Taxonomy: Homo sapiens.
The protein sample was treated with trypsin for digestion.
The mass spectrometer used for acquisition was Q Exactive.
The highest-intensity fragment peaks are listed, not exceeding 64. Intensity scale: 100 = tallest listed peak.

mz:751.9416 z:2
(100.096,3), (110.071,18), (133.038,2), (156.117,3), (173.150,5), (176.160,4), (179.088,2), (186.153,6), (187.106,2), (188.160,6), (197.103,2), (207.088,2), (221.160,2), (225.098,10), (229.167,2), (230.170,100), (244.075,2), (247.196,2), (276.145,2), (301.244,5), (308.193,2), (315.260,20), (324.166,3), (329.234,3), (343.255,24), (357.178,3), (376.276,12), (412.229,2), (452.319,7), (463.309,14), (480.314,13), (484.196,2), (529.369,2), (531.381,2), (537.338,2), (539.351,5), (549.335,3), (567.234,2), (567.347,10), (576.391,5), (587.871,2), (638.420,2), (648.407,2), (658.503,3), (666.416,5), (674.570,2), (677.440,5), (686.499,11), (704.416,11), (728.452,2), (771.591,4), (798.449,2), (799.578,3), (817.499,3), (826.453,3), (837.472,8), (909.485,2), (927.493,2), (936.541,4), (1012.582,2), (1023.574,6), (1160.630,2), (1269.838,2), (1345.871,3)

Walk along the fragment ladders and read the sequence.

From precursor m/z 751.9416 and charge 2+, the neutral mass comes to 1501.869 Da.

Start at 19.018 (water plus a proton) and follow the y series from the C-terminus:
y1 376.276: +357.258 = K(+229.16)
y2 463.309: +87.033 = S
y3 576.391: +113.082 = L/I
y4 677.440: +101.049 = T
y5 837.472: +160.032 = C(+57.02)
y6 936.541: +99.069 = V
y7 1023.574: +87.033 = S
y8 1160.630: +137.056 = H
From the final y ion to the full peptide (MH+): 342.25 = L/I with the terminal +229.16

The b-ion series, read from the N-terminus, with a start of 1.007 (one proton):
b1 343.255: +342.248 = L/I with the terminal +229.16
b2 480.314: +137.059 = H
b3 567.347: +87.033 = S
b4 666.416: +99.069 = V
b5 826.453: +160.037 = C(+57.02)
b6 927.493: +101.040 = T
The last b ion falls 557.37 short of MH+ minus water, which corresponds to a gap that this step does not resolve

Calculated mass 1501.869 Da; matched peptide [TMT6plex]-LHSVC[Carbamidomethyl]TLSK[TMT6plex]. The steps do not tell L from I, so the letters chosen there are not shown by the ladders.

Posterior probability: 99%
Fragment annotation: H immonium at 110.07, int SV at 187.11, int HS-CO at 197.10, int HS-H2O at 207.09, int HS at 225.10, cleaved tag at 230.17, a(1) at 315.26, int HSV at 324.17, b(1) at 343.26, y(1) at 376.28, a(2) at 452.32, y(2) at 463.31, b(2) at 480.31, int HSVC[Carbamidomethyl] at 484.20, a(3) at 539.35, b(3)-H2O at 549.34, b(3) at 567.35, y(3) at 576.39, a(4) at 638.42, b(4)-H2O at 648.41, b(4) at 666.42, y(4) at 677.44, a(5) at 798.45, b(5) at 826.45, y(5) at 837.47, b(6)-H2O at 909.49, b(6) at 927.49, y(6) at 936.54, y(7) at 1023.57, y(8) at 1160.63